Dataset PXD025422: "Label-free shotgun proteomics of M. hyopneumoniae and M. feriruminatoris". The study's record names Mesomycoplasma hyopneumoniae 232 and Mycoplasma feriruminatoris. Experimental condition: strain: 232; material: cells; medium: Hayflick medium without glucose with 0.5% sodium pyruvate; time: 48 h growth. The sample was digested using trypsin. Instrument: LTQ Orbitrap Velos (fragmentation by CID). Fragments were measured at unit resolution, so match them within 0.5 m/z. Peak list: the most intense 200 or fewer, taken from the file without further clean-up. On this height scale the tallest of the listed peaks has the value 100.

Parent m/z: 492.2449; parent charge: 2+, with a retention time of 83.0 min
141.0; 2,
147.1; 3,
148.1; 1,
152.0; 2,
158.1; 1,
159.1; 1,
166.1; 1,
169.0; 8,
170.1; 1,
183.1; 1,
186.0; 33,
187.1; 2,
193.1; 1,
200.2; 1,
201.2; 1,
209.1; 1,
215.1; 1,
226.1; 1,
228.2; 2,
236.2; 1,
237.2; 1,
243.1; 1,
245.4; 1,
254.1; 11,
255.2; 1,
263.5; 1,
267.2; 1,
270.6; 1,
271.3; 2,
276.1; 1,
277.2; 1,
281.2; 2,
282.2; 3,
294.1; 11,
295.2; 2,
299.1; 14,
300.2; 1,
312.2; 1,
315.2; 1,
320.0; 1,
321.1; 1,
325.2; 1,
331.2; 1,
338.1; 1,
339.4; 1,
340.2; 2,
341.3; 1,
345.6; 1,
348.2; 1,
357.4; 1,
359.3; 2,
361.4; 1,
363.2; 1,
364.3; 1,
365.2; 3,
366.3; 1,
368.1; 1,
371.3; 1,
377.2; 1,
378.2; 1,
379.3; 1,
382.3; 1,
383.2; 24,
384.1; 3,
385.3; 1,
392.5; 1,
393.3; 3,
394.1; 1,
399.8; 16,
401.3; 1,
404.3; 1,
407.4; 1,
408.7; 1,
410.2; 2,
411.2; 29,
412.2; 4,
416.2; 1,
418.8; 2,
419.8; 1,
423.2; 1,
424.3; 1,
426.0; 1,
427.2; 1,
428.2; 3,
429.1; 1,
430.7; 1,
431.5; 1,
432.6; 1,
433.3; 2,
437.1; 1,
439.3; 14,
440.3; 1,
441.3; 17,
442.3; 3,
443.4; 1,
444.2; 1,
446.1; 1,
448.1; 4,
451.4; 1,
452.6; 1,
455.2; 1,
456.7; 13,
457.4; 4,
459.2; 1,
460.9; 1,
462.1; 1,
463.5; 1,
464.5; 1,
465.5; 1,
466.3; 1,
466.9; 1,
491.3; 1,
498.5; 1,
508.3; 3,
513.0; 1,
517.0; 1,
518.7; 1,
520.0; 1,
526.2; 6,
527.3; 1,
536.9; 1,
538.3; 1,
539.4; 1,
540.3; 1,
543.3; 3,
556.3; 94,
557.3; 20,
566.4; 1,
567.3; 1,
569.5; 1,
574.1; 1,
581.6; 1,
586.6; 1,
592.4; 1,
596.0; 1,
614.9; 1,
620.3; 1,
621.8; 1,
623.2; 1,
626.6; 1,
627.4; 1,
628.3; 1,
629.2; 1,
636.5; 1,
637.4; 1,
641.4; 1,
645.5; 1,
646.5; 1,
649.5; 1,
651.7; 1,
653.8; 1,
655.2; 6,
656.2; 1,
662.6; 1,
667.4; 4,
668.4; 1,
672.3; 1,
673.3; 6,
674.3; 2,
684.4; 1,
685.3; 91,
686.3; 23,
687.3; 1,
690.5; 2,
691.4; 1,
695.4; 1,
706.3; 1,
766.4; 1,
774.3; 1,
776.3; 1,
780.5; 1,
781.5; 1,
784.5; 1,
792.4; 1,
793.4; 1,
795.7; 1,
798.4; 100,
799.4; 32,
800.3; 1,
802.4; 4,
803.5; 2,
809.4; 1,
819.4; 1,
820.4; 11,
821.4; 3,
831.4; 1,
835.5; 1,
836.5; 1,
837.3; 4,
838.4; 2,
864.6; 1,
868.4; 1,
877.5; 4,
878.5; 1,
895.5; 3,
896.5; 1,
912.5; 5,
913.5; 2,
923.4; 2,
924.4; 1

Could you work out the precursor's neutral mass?
Using (m/z − 1.00728) × 2, the mass is 982.475 Da.

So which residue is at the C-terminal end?
Lysine (K)

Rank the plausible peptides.
ANLEDFFK
Match probability: 99%

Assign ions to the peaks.
147.1 → y(1)
169.0 → b(2)-NH3
186.0 → b(2)
271.3 → a(3)
281.2 → b(3)-H2O
282.2 → b(3)-NH3
294.1 → y(2)
299.1 → b(3)
399.8 → y(6)^2
411.2 → b(4)-NH3
412.2 → b(4)-NH3+i
428.2 → b(4)
429.1 → b(4)+i
441.3 → y(3)
442.3 → y(3)+i
456.7 → y(7)^2
526.2 → b(5)-NH3
527.3 → b(5)-NH3+i
543.3 → b(5)
556.3 → y(4)
557.3 → y(4)+i
667.4 → y(5)-H2O
668.4 → y(5)-H2O+i
673.3 → b(6)-NH3
674.3 → b(6)-NH3+i
685.3 → y(5)
686.3 → y(5)+i
798.4 → y(6)
799.4 → y(6)+i
820.4 → b(7)-NH3
821.4 → b(7)-NH3+i
837.3 → b(7)
838.4 → b(7)+i
895.5 → y(7)-NH3
896.5 → y(7)-NH3+i
912.5 → y(7)
913.5 → y(7)+i

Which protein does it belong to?
Xaa-pro aminopeptidase (pepP, Q5ZZM7, Mesomycoplasma hyopneumoniae), residues 73 to 80.